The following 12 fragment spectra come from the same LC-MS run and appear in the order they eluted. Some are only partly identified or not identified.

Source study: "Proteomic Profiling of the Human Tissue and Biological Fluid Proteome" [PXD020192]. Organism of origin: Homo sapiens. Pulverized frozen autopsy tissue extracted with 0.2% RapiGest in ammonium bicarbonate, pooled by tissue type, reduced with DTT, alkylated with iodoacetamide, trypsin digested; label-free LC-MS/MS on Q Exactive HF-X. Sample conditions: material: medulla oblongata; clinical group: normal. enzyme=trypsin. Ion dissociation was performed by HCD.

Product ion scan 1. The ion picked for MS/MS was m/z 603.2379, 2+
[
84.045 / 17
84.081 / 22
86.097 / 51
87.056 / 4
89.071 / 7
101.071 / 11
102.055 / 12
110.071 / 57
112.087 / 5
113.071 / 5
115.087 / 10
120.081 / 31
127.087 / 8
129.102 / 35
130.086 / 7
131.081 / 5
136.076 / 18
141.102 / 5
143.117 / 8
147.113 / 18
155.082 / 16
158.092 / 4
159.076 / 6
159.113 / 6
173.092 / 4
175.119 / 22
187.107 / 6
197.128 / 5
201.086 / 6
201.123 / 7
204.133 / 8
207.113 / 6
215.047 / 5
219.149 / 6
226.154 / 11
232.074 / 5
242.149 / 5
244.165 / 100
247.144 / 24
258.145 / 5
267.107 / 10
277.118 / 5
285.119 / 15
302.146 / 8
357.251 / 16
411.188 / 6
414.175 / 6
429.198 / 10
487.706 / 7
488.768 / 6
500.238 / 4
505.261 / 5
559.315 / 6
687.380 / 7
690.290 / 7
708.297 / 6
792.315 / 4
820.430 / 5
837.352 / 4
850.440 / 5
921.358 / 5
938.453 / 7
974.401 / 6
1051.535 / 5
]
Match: AC[+57.0215]HEFFEHE
Estimated confidence: likely, 75%
Other contenders: something else (unlikely, 25%)
Fragment assignments:
y2 285.119
y5 708.297
y6 837.352
y7 974.401
y7++ 487.706
b2 232.074
b6 792.315
b7 921.358
y2-H2O 267.107
y5-H2O 690.290
int. HEF 414.175
E-H2O immonium 84.045
E immonium 102.055
H immonium 110.071
F immonium 120.081

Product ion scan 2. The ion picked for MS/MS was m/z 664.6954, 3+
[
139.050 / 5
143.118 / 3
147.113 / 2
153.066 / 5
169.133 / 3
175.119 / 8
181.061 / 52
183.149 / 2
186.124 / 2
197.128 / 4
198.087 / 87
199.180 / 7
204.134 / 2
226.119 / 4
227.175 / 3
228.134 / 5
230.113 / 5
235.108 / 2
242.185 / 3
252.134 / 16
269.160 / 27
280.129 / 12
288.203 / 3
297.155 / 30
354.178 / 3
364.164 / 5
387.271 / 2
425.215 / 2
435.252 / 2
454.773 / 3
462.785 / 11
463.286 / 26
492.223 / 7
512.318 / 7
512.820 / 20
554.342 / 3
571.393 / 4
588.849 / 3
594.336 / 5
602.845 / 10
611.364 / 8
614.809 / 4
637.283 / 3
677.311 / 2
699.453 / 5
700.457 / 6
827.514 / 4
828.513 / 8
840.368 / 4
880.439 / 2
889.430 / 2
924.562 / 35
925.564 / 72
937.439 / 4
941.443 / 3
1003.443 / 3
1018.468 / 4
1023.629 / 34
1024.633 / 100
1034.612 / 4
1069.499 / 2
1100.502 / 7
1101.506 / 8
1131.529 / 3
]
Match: IMDSFKNMVPQQALVIR isolated at M+2
Estimated confidence: confident, 98%
Mods: none
Formula: C88H148N24O24S2
Matched intensity: 47%
Organism: Homo sapiens
Order not fixed by the main ion series: I1-M8, A13-L14
Fragment assignments:
y1 175.119
y2 288.203
y3 387.271
y5 571.393
y6 699.453
y7 827.514
y8 924.562
y8++ 462.785
y9 1023.629
y9++ 512.318
y8++ isotope 463.286
y9++ isotope 512.820
y6 isotope 700.457
y7 isotope 828.513
y8 isotope 925.564
y9 isotope 1024.633

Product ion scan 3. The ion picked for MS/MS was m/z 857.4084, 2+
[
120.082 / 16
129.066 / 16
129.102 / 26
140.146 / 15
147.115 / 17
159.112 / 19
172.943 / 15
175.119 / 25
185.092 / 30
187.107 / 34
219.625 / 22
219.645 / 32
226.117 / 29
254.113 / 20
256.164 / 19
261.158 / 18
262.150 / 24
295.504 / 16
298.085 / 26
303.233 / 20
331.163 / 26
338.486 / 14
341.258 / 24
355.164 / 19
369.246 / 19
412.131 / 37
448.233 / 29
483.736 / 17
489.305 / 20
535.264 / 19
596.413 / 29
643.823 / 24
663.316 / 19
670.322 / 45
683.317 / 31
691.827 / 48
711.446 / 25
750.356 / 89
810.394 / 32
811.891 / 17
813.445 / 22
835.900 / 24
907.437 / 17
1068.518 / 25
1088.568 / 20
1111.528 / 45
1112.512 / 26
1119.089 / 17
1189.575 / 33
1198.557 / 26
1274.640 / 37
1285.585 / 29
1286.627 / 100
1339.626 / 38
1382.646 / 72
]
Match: VSGSPSSGFRSQ[+0.9840]SWSR isolated at M+1
Estimated confidence: probable, 90%
Mods: deamidation on Q12
Formula: C72H109N23O26
Matched intensity: 32%
Organism: Homo sapiens
Order not fixed by the main ion series: V1-S2, G3-S4, G8-F9, R10-Q12
Fragment assignments:
y1 175.119
y2 262.150
y3 448.233
y4 535.264
y7 907.437
y9 1111.528
y10 1198.557
y11 1285.585
y12 1382.646
y12++ 691.827
b2 187.107
b4 331.163
y12-NH3++ 683.317
b3-H2O 226.117
a2 159.112
F immonium 120.082

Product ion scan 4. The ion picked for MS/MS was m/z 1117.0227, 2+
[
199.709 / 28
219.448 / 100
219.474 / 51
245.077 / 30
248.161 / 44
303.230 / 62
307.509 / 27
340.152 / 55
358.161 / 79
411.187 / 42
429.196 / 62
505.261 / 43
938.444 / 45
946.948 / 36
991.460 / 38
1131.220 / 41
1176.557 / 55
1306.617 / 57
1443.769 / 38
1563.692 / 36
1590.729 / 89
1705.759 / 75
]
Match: EDIAVN[+0.9840]GEVEGKEEVEQETK
Estimated confidence: probable, 90%
Mods: deamidation on N6
Formula: C92H149N23O41
Matched intensity: 58%
Organism: Homo sapiens
Order not fixed by the main ion series: E1-D2, G7-E10, G11-K12, E13-E16, Q17-E18, T19-K20
Fragment assignments:
y2 248.161
y4 505.261
y8 991.460
y10 1176.557
y14 1590.729
y15 1705.759
y17++ 938.444
b2 245.077
b3 358.161
b4 429.196
b3-H2O 340.152
b4-H2O 411.187

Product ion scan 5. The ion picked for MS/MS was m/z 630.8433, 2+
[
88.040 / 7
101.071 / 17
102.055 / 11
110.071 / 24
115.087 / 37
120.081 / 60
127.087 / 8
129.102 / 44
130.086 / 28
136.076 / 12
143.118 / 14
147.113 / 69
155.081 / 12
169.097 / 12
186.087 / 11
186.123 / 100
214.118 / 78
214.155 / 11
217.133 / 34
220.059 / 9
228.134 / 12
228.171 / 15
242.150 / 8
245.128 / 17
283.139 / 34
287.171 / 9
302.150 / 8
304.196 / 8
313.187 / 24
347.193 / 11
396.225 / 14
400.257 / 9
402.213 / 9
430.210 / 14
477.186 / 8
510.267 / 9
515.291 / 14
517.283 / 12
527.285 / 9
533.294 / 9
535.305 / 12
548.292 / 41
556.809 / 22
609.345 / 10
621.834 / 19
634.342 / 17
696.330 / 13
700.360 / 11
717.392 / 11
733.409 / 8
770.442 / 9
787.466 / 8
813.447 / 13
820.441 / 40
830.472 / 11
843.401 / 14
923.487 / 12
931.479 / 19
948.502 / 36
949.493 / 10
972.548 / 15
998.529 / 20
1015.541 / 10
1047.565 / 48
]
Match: NVVQSVTSVAEK
Estimated confidence: confident, 99%
Mods: none
Formula: C53H93N15O20
Matched intensity: 47%
Organism: Homo sapiens
Order not fixed by the main ion series: N1-V2, S8-V9, A10-E11
Fragment assignments:
y1 147.113
y3 347.193
y5 533.294
y6 634.342
y7 733.409
y8 820.441
y9 948.502
y10 1047.565
b2 214.118
b3 313.187
y1-H2O 129.102
y1-NH3 130.086
y8-NH3++ 402.213
y9-NH3 931.479
b5-H2O 510.267
a2 186.123
precursor-H2O++ 621.834
int. VQ 228.134
Q immonium 101.071
E immonium 102.055

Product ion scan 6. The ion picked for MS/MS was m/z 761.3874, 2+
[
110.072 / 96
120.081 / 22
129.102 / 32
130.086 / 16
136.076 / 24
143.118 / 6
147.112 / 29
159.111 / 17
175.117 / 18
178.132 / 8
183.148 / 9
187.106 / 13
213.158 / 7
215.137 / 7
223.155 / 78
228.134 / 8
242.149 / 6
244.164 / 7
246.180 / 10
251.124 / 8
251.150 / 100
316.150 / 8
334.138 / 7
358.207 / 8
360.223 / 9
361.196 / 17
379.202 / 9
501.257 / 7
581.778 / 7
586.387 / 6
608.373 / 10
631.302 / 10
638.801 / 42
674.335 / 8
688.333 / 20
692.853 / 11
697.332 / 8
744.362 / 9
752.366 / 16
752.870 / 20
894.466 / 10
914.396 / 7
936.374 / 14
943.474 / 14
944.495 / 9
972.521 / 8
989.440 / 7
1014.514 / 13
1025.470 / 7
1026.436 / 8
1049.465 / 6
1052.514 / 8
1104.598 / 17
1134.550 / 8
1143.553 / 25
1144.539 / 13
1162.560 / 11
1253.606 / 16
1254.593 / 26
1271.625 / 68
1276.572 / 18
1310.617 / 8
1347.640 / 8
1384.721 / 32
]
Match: HLQEYQDLLNVK with a sodium ion in place of a proton (+21.982 Da) (unlocalised)
Estimated confidence: probable, 90%
Organism: Homo sapiens
Fragment assignments:
y1 147.112
y2 246.180
y3 360.223
y5 586.387
y8 1014.514
y9 1143.553
y10 1271.625
y11 1384.721
y11++ 692.853
b2 251.150
b3 379.202
b7 936.374
b8 1049.465
b9 1162.560
b9++ 581.778
b10 1276.572
b10++ 638.801
b11++ 688.333
y1-H2O 129.102
y1-NH3 130.086
y10-H2O 1253.606
y10-NH3 1254.593
b3-H2O 361.196
b9-H2O 1144.539
a2 223.155
a9 1134.550
precursor-NH3++ 752.870
int. LN 228.134
int. LQ 242.149
H immonium 110.072
Y immonium 136.076

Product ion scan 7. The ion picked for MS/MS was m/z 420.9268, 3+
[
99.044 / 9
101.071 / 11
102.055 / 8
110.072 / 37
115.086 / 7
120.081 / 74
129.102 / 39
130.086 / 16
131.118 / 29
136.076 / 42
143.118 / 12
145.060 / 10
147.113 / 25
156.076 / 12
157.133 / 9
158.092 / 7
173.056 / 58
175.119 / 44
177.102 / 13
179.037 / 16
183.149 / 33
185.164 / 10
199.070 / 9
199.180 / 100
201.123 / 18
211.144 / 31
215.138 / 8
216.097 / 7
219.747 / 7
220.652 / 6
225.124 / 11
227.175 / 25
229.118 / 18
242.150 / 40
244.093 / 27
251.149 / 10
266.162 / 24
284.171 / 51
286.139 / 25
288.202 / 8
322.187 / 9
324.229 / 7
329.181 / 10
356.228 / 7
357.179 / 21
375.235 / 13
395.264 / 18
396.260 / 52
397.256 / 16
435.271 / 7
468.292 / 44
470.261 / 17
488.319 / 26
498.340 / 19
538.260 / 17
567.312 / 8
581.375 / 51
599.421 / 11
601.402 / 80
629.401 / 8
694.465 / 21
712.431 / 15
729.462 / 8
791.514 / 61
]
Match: LLDGAPLIAIHK
Estimated confidence: confident, 99%
Mods: none
Formula: C59H101N15O15
Matched intensity: 47%
Organism: Homo sapiens
Order not fixed by the main ion series: D3-A5
Fragment assignments:
y1 147.113
y2 284.171
y3 397.256
y4 468.292
y5 581.375
y6 694.465
y7 791.514
y7++ 396.260
b2 227.175
b5 470.261
b6 567.312
y1-H2O 129.102
y1-NH3 130.086
y2-H2O 266.162
a2 199.180
int. DGA 244.093
int. LDG 286.139
int. AIH 322.187
int. PLI 324.229
int. LDGA 357.179
int. APLI 395.264
int. IAIH 435.271
H immonium 110.072

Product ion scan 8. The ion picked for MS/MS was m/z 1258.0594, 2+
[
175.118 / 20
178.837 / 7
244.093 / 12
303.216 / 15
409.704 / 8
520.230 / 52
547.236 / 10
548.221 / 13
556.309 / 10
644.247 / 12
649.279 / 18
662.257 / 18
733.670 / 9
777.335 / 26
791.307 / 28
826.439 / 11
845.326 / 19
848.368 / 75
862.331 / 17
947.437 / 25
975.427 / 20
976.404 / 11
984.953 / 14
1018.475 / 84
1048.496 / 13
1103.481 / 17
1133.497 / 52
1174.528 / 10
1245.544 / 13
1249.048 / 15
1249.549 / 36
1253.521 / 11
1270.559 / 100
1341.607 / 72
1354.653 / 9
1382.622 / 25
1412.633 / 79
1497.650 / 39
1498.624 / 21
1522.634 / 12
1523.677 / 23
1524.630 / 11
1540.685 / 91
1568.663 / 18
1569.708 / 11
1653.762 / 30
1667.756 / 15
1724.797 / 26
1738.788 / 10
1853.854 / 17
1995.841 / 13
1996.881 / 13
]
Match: C[+39.9949]FEKNEAIQAAHDAVAQEGQC[+57.0215]R
Estimated confidence: likely, 70%
Other contenders: something else (unlikely, 30%)
Fragment assignments:
y1 175.118
y4 520.230
y5 649.279
y6 777.335
y7 848.368
y8 947.437
y9 1018.475
y10 1133.497
y11 1270.559
y12 1341.607
y13 1412.633
y14 1540.685
y15 1653.762
y16 1724.797
y17 1853.854
y19++ 1048.496
b4 548.221
b5 662.257
b6 791.307
b7 862.331
b8 975.427
b9 1103.481
b10 1174.528
b11 1245.544
b12 1382.622
b13 1497.650
b14 1568.663
b15 1667.756
b16 1738.788
y11-NH3 1253.521
y14-NH3 1523.677
b5-H2O 644.247
b7-NH3 845.326
precursor-H2O++ 1249.048
precursor-NH3++ 1249.549
int. NE 244.093

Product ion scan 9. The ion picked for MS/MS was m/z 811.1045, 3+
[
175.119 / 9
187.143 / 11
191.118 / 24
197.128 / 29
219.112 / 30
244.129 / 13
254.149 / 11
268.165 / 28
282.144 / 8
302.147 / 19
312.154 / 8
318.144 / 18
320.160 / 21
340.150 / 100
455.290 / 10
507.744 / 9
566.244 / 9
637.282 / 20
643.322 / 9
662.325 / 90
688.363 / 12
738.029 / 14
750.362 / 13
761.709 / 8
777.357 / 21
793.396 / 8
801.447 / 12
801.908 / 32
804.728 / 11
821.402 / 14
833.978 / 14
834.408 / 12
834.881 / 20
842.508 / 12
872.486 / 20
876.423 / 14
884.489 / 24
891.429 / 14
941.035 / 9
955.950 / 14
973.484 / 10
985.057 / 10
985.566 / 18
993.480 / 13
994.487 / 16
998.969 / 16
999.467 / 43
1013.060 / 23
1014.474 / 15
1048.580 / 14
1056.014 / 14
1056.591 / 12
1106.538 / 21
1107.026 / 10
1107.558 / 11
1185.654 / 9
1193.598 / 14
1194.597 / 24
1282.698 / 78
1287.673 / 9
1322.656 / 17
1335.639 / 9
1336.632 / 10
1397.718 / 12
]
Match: STFAGSITGPLYTHRPPITISSK
Estimated confidence: probable, 90%
Mods: none
Formula: C110H175N29O33
Matched intensity: 9%
Organism: Homo sapiens
Order not fixed by the main ion series: S1-F3, G5-S6, G9-R15, P16-K23
Fragment assignments:
y8 842.508
y15++ 833.978
y16++ 884.489
y17++ 941.035
y19++ 1013.060
y20++ 1048.580
b3-H2O 318.144

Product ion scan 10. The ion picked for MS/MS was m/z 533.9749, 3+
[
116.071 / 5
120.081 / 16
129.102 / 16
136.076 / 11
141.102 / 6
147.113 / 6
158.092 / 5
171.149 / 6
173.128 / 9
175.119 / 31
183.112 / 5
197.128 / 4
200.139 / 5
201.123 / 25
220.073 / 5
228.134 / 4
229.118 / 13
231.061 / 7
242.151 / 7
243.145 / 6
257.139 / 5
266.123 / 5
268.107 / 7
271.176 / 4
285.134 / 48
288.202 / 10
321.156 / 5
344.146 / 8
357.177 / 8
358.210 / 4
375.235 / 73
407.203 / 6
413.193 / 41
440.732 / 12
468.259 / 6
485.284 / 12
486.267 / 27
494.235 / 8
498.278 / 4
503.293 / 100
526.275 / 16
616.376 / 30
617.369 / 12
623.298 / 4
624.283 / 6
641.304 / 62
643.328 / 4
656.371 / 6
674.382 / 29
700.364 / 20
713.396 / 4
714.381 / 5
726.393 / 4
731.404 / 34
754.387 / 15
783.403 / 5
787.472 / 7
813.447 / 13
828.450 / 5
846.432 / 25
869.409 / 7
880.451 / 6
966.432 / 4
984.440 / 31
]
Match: KQSLGE[+57.0215]LIGTLNAAK
Estimated confidence: unlikely, 15%
Other contenders: [+57.0215]-KQSLGELIGTLNAAK (unlikely, 10%); K[+57.0215]QSLGELIGTLNAAK (unlikely, 10%); something else (likely, 65%)
The doubt is over which residue is modified.
Fragment assignments (best match):
y1 147.113
y6 617.369
y7 674.382
y8 787.472
b6 700.364
b7 813.447
b12++ 656.371
y1-H2O 129.102
y2-H2O 200.139
y2-NH3 201.123
y3-H2O 271.176
b2-H2O++ 120.081

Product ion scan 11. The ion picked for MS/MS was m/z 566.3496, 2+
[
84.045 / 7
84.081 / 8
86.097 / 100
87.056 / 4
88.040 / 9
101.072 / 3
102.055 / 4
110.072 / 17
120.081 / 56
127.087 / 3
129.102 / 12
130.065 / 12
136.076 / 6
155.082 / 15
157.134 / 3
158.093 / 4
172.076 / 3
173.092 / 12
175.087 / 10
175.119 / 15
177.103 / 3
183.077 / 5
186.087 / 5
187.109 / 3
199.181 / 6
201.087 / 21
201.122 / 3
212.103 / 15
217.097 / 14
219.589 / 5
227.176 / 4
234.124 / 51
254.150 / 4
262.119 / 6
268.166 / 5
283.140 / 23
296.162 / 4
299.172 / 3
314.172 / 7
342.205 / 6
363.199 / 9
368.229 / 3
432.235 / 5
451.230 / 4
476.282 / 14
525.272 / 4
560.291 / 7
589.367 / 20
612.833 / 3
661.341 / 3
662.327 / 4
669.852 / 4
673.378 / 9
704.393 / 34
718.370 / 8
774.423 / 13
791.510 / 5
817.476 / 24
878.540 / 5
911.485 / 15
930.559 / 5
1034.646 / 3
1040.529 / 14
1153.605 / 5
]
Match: PGVSPLALHIK
Estimated confidence: unlikely, 25%
Other contenders: something else (likely, 75%)
Fragment assignments:
y7 791.510
y8 878.540
y10 1034.646
b2 155.082
b3 254.150
y1-H2O 129.102
a2 127.087
K-NH3 immonium 84.081
L/I immonium 86.097
H immonium 110.072

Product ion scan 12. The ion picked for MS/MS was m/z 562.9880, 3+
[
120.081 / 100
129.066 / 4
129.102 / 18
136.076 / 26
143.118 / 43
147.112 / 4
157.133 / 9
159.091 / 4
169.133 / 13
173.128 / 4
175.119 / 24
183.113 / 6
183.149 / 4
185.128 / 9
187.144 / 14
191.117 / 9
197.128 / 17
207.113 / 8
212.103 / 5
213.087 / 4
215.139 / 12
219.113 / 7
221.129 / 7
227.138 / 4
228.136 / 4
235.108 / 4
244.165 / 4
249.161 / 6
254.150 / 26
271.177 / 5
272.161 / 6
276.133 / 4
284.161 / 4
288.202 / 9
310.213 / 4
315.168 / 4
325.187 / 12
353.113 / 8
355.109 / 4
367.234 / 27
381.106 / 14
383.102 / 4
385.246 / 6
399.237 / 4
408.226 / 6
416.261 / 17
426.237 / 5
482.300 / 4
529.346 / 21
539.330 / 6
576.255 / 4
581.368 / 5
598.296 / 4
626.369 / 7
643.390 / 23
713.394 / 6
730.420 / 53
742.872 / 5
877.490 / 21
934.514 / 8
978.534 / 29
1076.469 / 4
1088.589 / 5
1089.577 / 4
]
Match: [+57.0215]-ITIPVQTFSNLQIR
Estimated confidence: likely, 70%
Other contenders: something else (unlikely, 30%)
Fragment assignments:
y1 175.119
y2 288.202
y3 416.261
y4 529.346
y5 643.390
y6 730.420
y7 877.490
y8 978.534
b2 272.161
b3 385.246
b4 482.300
b5 581.368
y2-NH3 271.177
y3-NH3 399.237
y5-NH3 626.369
y6-NH3 713.394
y9-H2O 1088.589
y9-NH3 1089.577
b2-H2O 254.150
b3-H2O 367.234
a1 143.118
a2 244.165
int. PV-CO 169.133
int. TI-CO 187.144
int. PV 197.128
int. FS-CO 207.113
int. TI 215.139
int. VQ 228.136
int. FS 235.108
int. IPV 310.213
int. SNL 315.168
int. PVQ 325.187
int. PVQT 426.237
F immonium 120.081